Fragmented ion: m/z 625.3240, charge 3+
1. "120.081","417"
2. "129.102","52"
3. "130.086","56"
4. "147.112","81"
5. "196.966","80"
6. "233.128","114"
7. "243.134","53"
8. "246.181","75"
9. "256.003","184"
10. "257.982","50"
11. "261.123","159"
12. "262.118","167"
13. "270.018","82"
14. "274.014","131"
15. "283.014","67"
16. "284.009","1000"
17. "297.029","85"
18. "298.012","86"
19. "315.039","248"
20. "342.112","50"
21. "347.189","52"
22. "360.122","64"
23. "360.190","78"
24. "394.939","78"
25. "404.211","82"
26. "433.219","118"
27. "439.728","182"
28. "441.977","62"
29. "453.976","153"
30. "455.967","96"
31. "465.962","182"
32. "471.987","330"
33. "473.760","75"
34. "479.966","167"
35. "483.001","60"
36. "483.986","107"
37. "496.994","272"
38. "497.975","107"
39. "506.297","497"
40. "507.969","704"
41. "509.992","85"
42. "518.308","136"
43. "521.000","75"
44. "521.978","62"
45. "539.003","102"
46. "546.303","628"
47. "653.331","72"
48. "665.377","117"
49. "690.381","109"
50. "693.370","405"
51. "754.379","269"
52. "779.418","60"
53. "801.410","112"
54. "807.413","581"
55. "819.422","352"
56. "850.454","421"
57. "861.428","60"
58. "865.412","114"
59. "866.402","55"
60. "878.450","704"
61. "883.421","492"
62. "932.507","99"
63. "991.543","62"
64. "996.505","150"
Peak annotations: 147.112 = y1 | 246.181 = y2 | 506.297 = y4 | 653.331 = y5 | 754.379 = y6 | 883.421 = y7 | 996.505 = y8 | 433.219 = b3 | 546.303 = b4 | 693.370 = b5 | 347.189 = b5(2+) | 807.413 = b6 | 404.211 = b6(2+) | 878.450 = b7 | 439.728 = b7(2+) | 991.543 = b8 | 129.102 = y1-18 | 130.086 = y1-17 | 690.381 = y6-64 | 819.422 = y7-64 | 865.412 = y7-18 | 866.402 = y7-17 | 932.507 = y8-64 | 861.428 = b7-17 | 518.308 = a4 | 665.377 = a5 | 779.418 = a6 | 850.454 = a7 | 233.128 = internal PY-28 | 243.134 = internal IE | 261.123 = internal PY | 262.118 = internal FN | 360.190 = internal PYV | 120.081 = imm(F)
Sequence: REFLFNAIETM[+15.9949]PYVK
Match confidence: 99%
Not ruled out: none found
Modifications: oxidation on M11; Explained intensity: 59%; Observed mass: 1872.950 Da; Order taken from the database: R1-F3, P12-Y13

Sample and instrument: Biological source: Homo sapiens. Protease: trypsin. Fragmentation type: HCD.